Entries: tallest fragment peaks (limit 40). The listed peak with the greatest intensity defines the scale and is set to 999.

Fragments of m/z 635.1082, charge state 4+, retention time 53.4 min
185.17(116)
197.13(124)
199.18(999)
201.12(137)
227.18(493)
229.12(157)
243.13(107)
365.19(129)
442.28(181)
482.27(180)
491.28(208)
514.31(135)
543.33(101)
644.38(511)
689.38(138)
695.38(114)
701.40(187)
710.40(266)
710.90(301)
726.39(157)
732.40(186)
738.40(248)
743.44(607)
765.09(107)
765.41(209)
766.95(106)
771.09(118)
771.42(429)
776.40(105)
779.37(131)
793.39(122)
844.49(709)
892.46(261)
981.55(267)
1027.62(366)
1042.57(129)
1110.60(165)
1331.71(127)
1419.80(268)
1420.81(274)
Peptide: LLVEEGLNHLPVIEHTVTTPIGR
Assignment confidence: 90%
Theoretical neutral mass: 2536.4013 Da | Error: +0.9 ppm | Explained intensity: 68% | Bond coverage: 10 of 22 | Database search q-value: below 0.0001 | Taxon: Gibberella zeae | Observed mass: 2536.404 Da | Stretches of unproven order: V3-H9, P11-I13, P20-R23
Ion assignments:
y(4) 442.28
y(5) 543.33
y(6) 644.38
y(7) 743.44
y(8) 844.49
y(9) 981.55
y(9)^2 491.28
y(10) 1110.60
y(13) 1419.80
y(13)^2 710.40
y(14)^2 766.95
y(21)^3 771.09
b(2) 227.18
y(9)-H2O^2 482.27
y(13)-H2O^2 701.40
a(2) 199.18
internal PV 197.13
internal TV 201.12
internal VE 229.12
internal IE 243.13
internal LNH 365.19
y(13)^2+i 710.90
y(13)+i 1420.81

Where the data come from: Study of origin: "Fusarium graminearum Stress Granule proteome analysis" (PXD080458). Sampled organism(s): Fusarium graminearum. Recorded for this sample: extract: stress granule-enriched fraction. Protease used: trypsin. Note that the instrument was Q Exactive.